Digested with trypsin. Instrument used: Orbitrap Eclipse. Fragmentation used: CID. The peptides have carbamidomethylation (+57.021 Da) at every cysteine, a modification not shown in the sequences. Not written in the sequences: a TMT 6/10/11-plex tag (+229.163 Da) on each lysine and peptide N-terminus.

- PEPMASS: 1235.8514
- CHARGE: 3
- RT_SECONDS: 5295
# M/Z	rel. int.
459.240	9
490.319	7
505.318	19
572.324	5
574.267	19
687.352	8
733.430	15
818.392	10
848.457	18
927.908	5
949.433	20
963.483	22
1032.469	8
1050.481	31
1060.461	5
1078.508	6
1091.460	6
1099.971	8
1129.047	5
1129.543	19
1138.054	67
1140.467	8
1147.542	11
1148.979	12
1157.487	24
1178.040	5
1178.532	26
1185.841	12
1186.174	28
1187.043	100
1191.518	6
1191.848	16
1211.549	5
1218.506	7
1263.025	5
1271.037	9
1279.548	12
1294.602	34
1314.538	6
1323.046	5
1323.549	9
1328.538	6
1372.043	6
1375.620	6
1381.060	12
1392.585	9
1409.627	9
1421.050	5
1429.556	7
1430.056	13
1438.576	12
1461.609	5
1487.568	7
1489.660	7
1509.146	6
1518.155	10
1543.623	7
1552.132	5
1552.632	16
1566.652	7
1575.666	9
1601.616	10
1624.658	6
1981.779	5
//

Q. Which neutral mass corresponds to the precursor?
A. 3704.532 Da, found by subtracting 1.00728 from the m/z and multiplying the difference by 3.

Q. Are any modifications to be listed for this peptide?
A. Yes, the following: phosphorylation on S20.

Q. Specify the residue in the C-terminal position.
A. Lysine, symbol K.

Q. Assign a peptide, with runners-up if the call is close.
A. NDDIMMTPNNNHNNNTEDFS[+79.9663]DDDLDEK
Estimated confidence: 99%

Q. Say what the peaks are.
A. b2 459.240 | y2 505.318 | b3 574.267 | b4 687.352 | y4 733.430 | b5 818.392 | y5 848.457 | b14(2+) 927.908 | b6 949.433 | y6 963.483 | b7-18 1032.469 | b7 1050.481 | y7 1078.508 | b17-17(2+) 1091.460 | b17(2+) 1099.971 | b8 1147.542 | b18-17(2+) 1148.979 | b18(2+) 1157.487 | y20-98(2+) 1279.548 | y9-98 1294.602 | b21-98(2+) 1323.046 | b21-98(2+) M+1 1323.549 | y20(2+) 1328.538 | b21(2+) 1372.043 | b10 1375.620 | y9 1392.585 | y10-98 1409.627 | b22(2+) 1429.556 | b22(2+) M+1 1430.056 | b11 1489.660 | b25-98(2+) 1552.132 | b25-98(2+) M+1 1552.632 | y24(2+) 1566.652

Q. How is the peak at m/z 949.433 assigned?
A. The peak at m/z 949.433 belongs to b6, i.e. the first 6 residues (NDDIMM), charge 1+.